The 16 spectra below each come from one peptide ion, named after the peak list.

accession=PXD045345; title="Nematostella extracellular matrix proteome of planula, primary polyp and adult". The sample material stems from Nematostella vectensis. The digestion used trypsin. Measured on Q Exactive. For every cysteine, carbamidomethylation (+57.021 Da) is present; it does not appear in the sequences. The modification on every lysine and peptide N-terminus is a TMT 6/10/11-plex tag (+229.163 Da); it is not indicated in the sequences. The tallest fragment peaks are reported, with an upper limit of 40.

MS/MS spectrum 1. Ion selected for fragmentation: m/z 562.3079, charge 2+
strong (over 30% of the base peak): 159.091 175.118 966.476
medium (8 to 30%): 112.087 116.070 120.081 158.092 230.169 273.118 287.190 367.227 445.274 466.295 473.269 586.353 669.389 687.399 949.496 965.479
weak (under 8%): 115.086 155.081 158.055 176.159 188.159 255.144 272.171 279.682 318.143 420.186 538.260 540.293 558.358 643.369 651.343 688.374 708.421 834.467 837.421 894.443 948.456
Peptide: GWITFDR, probability 0.99
Fragment ions:
ion	m/z
Imm-R-NH3	112.087
Imm-F	120.081
y1-NH3+	158.092
Imm-W	159.091
y1+	175.118
intact tag	230.169
y2-NH3+	273.118
b1+	287.190
y3-NH3+	420.186
a2+	445.274
b2+	473.269
y4+	538.260
a3+	558.358
b3+	586.353
y5+	651.343
b4-H2O+	669.389
b4+	687.399
b5+	834.467
y6+	837.421
b6+	949.496

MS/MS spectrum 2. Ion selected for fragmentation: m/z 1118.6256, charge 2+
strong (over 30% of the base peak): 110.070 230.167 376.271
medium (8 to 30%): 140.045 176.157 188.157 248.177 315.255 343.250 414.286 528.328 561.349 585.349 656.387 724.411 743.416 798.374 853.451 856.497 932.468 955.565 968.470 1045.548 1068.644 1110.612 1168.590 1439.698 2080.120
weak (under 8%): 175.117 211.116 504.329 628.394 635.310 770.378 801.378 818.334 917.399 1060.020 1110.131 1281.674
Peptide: LANGASLVITVDEYGQK, probability 0.99
Fragment ions:
ion	m/z
intact tag	230.167
a1+	315.255
b1+	343.250
y1+	376.271
b2+	414.286
y2+	504.329
b3+	528.328
y3+	561.349
b4+	585.349
a5+	628.394
b5+	656.387
y4+	724.411
b6+	743.416
y5+	853.451
b7+	856.497
b8+	955.565
y6+	968.470
b9+	1068.644
y8+	1168.590
y9+	1281.674

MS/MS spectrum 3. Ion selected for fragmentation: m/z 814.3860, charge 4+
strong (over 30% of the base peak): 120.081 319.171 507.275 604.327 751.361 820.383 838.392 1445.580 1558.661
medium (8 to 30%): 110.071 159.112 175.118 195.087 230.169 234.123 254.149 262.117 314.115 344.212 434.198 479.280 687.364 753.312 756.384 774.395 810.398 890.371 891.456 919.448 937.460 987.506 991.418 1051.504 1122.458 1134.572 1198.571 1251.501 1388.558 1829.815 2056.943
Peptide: NYPM(ox)SVNFGGIGTIIGHEMTHGFDDSGR, probability 0.99
Fragment ions:
ion	m/z
Imm-H	110.071
Imm-F	120.081
y1+	175.118
int GH	195.087
intact tag	230.169
int NF-CO	234.123
int NF	262.117
y3+	319.171
b1+	344.212
y4+	434.198
a2+	479.280
b2+	507.275
b3+	604.327
b4-CH4SO+	687.364
b4+	751.361
y7+	753.312
b5-CH4SO+	774.395
a5+	810.398
b5-H2O+	820.383
b5+	838.392
y8+	890.371
b6-H2O+	919.448
b6+	937.460
b7-CH4SO+	987.506
y9+	991.418
b7+	1051.504
y10+	1122.458
b8-CH4SO+	1134.572
b8+	1198.571
y11+	1251.501
y12+	1388.558
y13+	1445.580
y14+	1558.661
y17+	1829.815
y20+	2056.943

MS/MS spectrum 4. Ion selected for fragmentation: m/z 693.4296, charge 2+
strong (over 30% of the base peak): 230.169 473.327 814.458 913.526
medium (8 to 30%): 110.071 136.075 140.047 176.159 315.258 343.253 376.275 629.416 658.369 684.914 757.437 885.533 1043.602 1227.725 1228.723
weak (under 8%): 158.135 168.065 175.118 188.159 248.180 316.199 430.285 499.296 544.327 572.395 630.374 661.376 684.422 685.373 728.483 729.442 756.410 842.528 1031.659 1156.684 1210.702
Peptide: ISNNVGVPK, probability 0.99
Fragment ions:
ion	m/z
intact tag	230.169
a1+	315.258
b1+	343.253
y1+	376.275
b2+	430.285
y2+	473.327
b3+	544.327
y3+	572.395
y4+	629.416
a4+	630.374
b4+	658.369
parent-H2O++	684.422
parent-NH3++	684.914
y5+	728.483
a5+	729.442
b5+	757.437
b6+	814.458
y6+	842.528
a7+	885.533
b7+	913.526
y8+	1043.602

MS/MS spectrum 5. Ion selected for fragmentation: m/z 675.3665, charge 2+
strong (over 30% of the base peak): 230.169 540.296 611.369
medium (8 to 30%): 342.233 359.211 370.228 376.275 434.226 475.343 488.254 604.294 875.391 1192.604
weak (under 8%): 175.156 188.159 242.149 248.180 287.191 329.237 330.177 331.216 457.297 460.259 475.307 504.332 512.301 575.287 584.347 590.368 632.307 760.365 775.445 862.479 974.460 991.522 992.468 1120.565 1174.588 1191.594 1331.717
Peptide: EESGQDVK, probability 0.99
Fragment ions:
ion	m/z
intact tag	230.169
a1+	331.216
b1+	359.211
y1+	376.275
a2+	460.259
y2+	475.343
b2+	488.254
b3+	575.287
y3+	590.368
b4+	632.307
b5+	760.365
y5+	775.445
y6+	862.479
b6+	875.391
b7+	974.460
y7+	991.522

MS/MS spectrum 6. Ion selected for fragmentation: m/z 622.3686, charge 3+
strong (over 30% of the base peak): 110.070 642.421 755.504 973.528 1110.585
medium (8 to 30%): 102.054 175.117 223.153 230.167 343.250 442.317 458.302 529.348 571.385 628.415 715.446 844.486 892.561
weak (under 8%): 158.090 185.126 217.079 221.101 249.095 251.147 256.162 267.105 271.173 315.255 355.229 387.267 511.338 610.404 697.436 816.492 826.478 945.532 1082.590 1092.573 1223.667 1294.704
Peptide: IVSVSEEHIALAVLR, probability 0.99
Fragment ions:
ion	m/z
Imm-E	102.054
Imm-H	110.070
y1-NH3+	158.090
y1+	175.117
int IA	185.126
int SE	217.079
int HI-CO	223.153
intact tag	230.167
int EH-H2O	249.095
int HI	251.147
int ALA	256.162
int EH	267.105
y2-NH3+	271.173
a1+	315.255
b1+	343.250
int ALAV	355.229
y3+	387.267
b2+	442.317
y4+	458.302
b3-H2O+	511.338
b3+	529.348
y5+	571.385
b4-H2O+	610.404
b4+	628.415
y6+	642.421
b5-H2O+	697.436
b5+	715.446
y7+	755.504
a6+	816.492
b6-H2O+	826.478
b6+	844.486
y8+	892.561
a7+	945.532
b7+	973.528
a8+	1082.590
b8-H2O+	1092.573
b8+	1110.585
b9+	1223.667
b10+	1294.704

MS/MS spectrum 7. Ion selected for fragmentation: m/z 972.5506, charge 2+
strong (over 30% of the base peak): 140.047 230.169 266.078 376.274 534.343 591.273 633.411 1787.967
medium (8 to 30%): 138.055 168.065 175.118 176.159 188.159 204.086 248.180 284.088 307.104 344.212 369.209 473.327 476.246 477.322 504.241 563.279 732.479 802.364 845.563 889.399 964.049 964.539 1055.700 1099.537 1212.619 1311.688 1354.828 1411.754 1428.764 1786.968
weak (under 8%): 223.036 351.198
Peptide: NCSPNSPIIVVGTK, probability 0.99
Fragment ions:
ion	m/z
intact tag	230.169
b1+	344.212
y1+	376.274
a2+	476.246
y2+	477.322
b2+	504.241
y3+	534.343
a3+	563.279
b3+	591.273
y4+	633.411
y5+	732.479
b5+	802.364
y6+	845.563
b6+	889.399
y8+	1055.700
b8+	1099.537
b9+	1212.619
b10+	1311.688

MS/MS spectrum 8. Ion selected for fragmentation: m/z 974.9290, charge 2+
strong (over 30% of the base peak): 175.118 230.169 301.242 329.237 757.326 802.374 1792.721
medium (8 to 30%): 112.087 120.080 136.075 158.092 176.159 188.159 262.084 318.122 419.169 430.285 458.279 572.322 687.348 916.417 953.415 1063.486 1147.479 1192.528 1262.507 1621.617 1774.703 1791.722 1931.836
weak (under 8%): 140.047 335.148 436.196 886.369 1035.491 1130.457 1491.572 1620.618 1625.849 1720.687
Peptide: VENDDNFEGTYTCR, probability 0.99
Fragment ions:
ion	m/z
Imm-R-NH3	112.087
Imm-F	120.080
Imm-Y	136.075
y1-NH3+	158.092
y1+	175.118
intact tag	230.169
int TC	262.084
a1+	301.242
y2-NH3+	318.122
b1+	329.237
y2+	335.148
y3-NH3+	419.169
a2+	430.285
y3+	436.196
b2+	458.279
b3+	572.322
b4+	687.348
y6+	757.326
b5+	802.374
y7+	886.369
b6+	916.417
a7+	1035.491
b7+	1063.486
y9-NH3+	1130.457
y9+	1147.479
b8+	1192.528
y10+	1262.507
y12+	1491.572
y13+	1620.618

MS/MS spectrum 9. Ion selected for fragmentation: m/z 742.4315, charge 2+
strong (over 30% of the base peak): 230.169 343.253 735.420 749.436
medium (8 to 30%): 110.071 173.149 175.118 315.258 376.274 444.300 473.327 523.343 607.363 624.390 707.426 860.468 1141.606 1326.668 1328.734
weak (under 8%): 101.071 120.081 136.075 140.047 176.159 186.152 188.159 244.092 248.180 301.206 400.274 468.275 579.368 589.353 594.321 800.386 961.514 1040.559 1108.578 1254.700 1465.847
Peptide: ITYQPEFK, probability 0.99
Fragment ions:
ion	m/z
Imm-Q	101.071
Imm-F	120.081
Imm-Y	136.075
intact tag	230.169
a1+	315.258
b1+	343.253
y1+	376.274
b2+	444.300
y2+	523.343
a3+	579.368
b3-H2O+	589.353
b3+	607.363
a4+	707.426
b4+	735.420
y4+	749.436
y5-NH3+	860.468
b6+	961.514
y6+	1040.559
b7+	1108.578
y7+	1141.606

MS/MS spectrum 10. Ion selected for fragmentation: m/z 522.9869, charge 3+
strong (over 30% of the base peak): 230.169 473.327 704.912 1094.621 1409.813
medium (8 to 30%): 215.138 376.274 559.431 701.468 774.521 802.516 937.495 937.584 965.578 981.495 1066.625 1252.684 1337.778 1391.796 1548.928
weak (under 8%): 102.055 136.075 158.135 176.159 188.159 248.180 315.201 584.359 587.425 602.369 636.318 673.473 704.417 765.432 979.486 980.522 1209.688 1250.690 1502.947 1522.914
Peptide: KNTYEPK, probability 0.99
Fragment ions:
ion	m/z
Imm-E	102.055
Imm-Y	136.075
intact tag	230.169
y1+	376.274
y2+	473.327
a1+	559.431
y3-H2O+	584.359
b1+	587.425
y3+	602.369
a2+	673.473
b2+	701.468
y4+	765.432
a3+	774.521
b3+	802.516
a4+	937.584
b4+	965.578
y6+	980.522
a5+	1066.625
b5+	1094.621

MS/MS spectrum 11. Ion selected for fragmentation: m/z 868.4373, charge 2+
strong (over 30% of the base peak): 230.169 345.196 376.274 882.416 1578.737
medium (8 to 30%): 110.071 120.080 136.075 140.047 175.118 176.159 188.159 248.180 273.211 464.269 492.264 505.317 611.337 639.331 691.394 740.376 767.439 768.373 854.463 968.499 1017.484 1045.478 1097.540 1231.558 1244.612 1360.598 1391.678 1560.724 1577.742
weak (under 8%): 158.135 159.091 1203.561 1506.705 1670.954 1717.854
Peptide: DFFENYWEK, probability 0.99
Fragment ions:
ion	m/z
Imm-F	120.080
Imm-Y	136.075
Imm-W	159.091
intact tag	230.169
b1+	345.196
y1+	376.274
a2+	464.269
b2+	492.264
y2+	505.317
a3+	611.337
b3+	639.331
y3+	691.394
a4+	740.376
b4+	768.373
y4+	854.463
b5+	882.416
y5+	968.499
a6+	1017.484
b6+	1045.478
y6+	1097.540
a7+	1203.561
b7+	1231.558
y7+	1244.612
b8+	1360.598
y8+	1391.678

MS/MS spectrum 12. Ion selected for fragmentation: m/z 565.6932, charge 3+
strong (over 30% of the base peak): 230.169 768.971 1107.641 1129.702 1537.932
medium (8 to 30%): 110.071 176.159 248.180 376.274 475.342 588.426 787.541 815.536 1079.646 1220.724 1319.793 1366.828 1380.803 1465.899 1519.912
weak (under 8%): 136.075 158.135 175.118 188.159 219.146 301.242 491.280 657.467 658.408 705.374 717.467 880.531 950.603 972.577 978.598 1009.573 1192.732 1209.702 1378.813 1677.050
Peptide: VKEYELVK, probability 0.99
Fragment ions:
ion	m/z
Imm-Y	136.075
intact tag	230.169
a1+	301.242
y1+	376.274
y2+	475.342
y3+	588.426
y4+	717.467
a3+	787.541
b3+	815.536
y5+	880.531
a4+	950.603
b4+	978.598
y6+	1009.573
a5+	1079.646
b5+	1107.641
a6+	1192.732
b6+	1220.724
b7+	1319.793
y7+	1366.828

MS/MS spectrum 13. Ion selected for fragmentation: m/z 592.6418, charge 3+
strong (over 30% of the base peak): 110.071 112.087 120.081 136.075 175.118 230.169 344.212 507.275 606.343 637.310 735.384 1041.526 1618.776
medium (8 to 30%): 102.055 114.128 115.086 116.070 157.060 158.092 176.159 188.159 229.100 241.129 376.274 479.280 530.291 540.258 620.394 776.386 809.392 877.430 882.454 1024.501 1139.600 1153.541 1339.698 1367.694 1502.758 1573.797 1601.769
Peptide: NYVEFTRPMYAR, probability 0.99
Fragment ions:
ion	m/z
Imm-E	102.055
Imm-R-NH3	112.087
Imm-F	120.081
Imm-Y	136.075
y1-NH3+	158.092
y1+	175.118
int PM	229.100
intact tag	230.169
b1+	344.212
a2+	479.280
b2+	507.275
y4+	540.258
b3+	606.343
y5+	637.310
b4+	735.384
y6-NH3+	776.386
y7-NH3+	877.430
b5+	882.454
y8-NH3+	1024.501
y8+	1041.526
b7+	1139.600
y9-NH3+	1153.541
a9+	1339.698
b9+	1367.694

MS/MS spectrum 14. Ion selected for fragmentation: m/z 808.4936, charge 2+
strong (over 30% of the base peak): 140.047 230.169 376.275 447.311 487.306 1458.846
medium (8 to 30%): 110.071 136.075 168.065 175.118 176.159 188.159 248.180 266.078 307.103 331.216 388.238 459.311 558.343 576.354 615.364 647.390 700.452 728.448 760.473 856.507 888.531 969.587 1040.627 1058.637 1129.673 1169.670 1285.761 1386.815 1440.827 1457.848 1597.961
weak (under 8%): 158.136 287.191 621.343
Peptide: TGVAGIQLAEAK, probability 0.99
Fragment ions:
ion	m/z
intact tag	230.169
b1+	331.216
y1+	376.275
b2+	388.238
y2+	447.311
a3+	459.311
b3+	487.306
b4+	558.343
y3+	576.354
b5+	615.364
y4+	647.390
a6+	700.452
b6+	728.448
y5+	760.473
b7+	856.507
y6+	888.531
b8+	969.587
b9+	1040.627
y8+	1058.637
y9+	1129.673
b10+	1169.670
y11+	1285.761

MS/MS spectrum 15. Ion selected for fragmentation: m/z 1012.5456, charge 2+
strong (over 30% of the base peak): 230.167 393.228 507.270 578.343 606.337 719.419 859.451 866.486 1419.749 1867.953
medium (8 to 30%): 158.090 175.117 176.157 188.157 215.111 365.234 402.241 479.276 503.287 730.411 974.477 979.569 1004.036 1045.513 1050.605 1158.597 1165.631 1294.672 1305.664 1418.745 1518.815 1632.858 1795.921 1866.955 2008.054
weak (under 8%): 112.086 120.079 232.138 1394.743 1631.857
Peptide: YNVLFIADEVQTGLGR, probability 0.99
Fragment ions:
ion	m/z
Imm-R-NH3	112.086
Imm-F	120.079
y1-NH3+	158.090
y1+	175.117
y2-NH3+	215.111
intact tag	230.167
y2+	232.138
a1+	365.234
b1+	393.228
y4+	402.241
a2+	479.276
y5+	503.287
b2+	507.270
a3+	578.343
b3+	606.337
b4+	719.419
y7+	730.411
y8+	859.451
b5+	866.486
y9+	974.477
b6+	979.569
parent-NH3++	1004.036
y10+	1045.513
b7+	1050.605
y11+	1158.597
b8+	1165.631
b9+	1294.672
y12+	1305.664
y13+	1418.745
y15+	1631.857

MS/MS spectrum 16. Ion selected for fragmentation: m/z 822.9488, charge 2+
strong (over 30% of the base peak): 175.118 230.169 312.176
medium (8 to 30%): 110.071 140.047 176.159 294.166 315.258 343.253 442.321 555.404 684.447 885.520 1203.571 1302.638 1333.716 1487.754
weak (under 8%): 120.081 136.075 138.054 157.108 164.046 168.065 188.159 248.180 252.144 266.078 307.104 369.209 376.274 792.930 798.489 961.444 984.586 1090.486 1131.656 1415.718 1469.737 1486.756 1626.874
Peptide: IVLENSVFSDHR, probability 0.99
Fragment ions:
ion	m/z
Imm-H	110.071
Imm-F	120.081
y1-H2O+	157.108
y1+	175.118
intact tag	230.169
y2-H2O+	294.166
y2+	312.176
a1+	315.258
b1+	343.253
b2+	442.321
b3+	555.404
b4+	684.447
b5+	798.489
b6+	885.520
y8+	961.444
b7+	984.586
y9+	1090.486
b8+	1131.656
y10+	1203.571
y11+	1302.638
b10+	1333.716